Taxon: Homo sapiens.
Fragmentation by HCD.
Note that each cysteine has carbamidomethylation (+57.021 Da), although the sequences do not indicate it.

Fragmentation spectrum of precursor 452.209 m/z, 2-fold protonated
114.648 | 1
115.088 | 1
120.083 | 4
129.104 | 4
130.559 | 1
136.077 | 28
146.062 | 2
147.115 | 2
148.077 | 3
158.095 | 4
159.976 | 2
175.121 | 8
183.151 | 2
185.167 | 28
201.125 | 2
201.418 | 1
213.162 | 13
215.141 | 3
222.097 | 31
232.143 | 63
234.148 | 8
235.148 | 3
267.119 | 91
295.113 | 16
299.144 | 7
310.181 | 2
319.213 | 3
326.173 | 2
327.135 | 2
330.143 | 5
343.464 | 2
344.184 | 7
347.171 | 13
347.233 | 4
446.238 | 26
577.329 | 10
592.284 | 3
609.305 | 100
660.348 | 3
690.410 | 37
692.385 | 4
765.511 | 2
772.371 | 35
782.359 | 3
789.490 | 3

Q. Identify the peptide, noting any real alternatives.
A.
1) MYYVDGR (99%)

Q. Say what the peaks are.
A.
Imm-Y: 136.077
y1-NH3: 158.095
y1: 175.121
y2: 232.143
a2: 267.119
b2: 295.113
internal YY-CO: 299.144
internal YY: 327.135
y3-NH3: 330.143
y3: 347.171
y4: 446.238
y5-NH3: 592.284
y5: 609.305
y6: 772.371

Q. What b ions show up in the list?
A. b2.